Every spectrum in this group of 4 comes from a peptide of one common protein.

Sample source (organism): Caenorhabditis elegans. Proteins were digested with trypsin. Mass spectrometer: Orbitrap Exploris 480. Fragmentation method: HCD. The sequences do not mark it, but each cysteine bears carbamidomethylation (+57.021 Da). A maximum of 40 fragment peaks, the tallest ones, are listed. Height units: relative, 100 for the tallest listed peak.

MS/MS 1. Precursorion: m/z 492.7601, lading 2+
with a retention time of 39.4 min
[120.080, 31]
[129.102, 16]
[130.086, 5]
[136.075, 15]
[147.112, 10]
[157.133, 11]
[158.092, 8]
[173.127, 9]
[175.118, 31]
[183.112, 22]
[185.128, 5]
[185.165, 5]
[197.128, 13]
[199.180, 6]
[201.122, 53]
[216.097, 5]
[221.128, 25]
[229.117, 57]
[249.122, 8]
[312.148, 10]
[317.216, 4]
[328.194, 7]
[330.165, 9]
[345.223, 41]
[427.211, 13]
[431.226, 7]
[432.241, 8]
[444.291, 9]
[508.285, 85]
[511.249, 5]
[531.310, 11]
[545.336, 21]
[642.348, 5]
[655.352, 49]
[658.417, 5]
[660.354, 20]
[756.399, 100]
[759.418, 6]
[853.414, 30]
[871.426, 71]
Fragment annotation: 175.118 y1 | 345.223 y3 | 508.285 y4 | 655.352 y5 | 756.399 y6 | 871.426 y7 | 229.117 b2 | 330.165 b3 | 158.092 y1-NH3 | 328.194 y3-NH3 | 853.414 y7-H2O | 427.211 y7-H2O++ | 201.122 a2 | 221.128 internal TF-CO | 249.122 internal TF | 120.080 imm. F | 136.075 imm. Y
Proposed sequence: LDTFYGLR - 99%

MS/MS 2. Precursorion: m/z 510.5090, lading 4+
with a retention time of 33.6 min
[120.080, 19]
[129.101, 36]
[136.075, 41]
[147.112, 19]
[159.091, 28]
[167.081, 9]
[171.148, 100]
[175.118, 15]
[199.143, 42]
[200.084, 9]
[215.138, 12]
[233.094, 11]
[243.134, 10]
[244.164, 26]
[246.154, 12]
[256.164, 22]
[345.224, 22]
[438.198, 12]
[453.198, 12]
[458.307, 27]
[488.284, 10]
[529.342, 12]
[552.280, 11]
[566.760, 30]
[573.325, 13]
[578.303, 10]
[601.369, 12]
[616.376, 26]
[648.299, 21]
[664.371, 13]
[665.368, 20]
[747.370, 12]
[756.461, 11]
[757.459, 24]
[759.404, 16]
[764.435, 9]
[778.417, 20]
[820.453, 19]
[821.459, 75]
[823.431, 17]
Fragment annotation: 175.118 y1 | 246.154 y2 | 345.224 y3 | 458.307 y4 | 529.342 y5 | 616.376 y6 | 453.198 b7++ | 566.760 b9++ | 648.299 b10++ | 136.075 imm. Y
Proposed sequence: CEHLVHEINYQSALVAR - 99%

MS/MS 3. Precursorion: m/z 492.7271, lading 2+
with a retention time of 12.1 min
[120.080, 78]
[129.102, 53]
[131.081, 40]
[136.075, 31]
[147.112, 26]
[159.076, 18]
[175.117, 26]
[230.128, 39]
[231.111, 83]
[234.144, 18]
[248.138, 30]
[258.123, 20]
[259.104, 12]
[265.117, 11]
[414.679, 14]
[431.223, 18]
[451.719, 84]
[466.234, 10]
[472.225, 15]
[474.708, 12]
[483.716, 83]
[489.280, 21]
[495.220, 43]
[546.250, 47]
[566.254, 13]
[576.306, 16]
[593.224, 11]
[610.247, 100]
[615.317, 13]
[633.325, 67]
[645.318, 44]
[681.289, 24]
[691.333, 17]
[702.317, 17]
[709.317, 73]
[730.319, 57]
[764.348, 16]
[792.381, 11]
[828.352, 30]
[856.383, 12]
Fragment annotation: 147.112 y1 | 234.144 y2 | 495.220 y4 | 610.247 y5 | 709.317 y6 | 856.383 y7 | 129.102 y1-H2O | 431.223 y4-CH4SO | 546.250 y5-CH4SO | 593.224 y5-NH3 | 645.318 y6-CH4SO | 792.381 y7-CH4SO | 258.123 b2-H2O | 259.104 b2-NH3 | 248.138 a2 | 483.716 p-H2O++ | 120.080 imm. F
Proposed sequence: QFVDNM[Oxidation]SK - 99%

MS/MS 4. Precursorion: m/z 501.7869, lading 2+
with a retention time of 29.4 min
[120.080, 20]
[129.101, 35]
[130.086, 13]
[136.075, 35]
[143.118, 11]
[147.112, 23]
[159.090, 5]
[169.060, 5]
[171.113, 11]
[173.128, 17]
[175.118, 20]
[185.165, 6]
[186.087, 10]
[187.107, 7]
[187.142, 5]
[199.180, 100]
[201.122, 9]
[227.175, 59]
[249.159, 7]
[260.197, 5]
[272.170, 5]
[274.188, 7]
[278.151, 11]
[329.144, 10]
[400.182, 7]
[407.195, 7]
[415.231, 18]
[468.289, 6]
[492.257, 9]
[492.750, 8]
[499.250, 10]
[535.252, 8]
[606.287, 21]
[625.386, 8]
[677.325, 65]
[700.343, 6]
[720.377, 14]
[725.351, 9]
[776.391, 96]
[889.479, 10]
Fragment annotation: 147.112 y1 | 278.151 y2 | 407.195 y3 | 535.252 y4 | 606.287 y5 | 677.325 y6 | 776.391 y7 | 889.479 y8 | 227.175 b2 | 129.101 y1-H2O | 130.086 y1-NH3 | 199.180 a2 | 143.118 internal VA-CO | 171.113 internal VA | 329.144 internal AQE | 400.182 internal AAQE
Proposed sequence: LLVAAQEMK - 99%

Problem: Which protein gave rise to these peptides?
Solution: Probable methionine synthase (metr-1, Q09582).

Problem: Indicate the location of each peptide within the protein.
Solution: CEHLVHEINYQSALVAR (98-114), QFVDNMSK (258-265), LLVAAQEMK (635-643), LDTFYGLR (1044-1051).

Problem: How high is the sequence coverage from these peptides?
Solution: Sequence coverage: 42/1249 residues, 3%.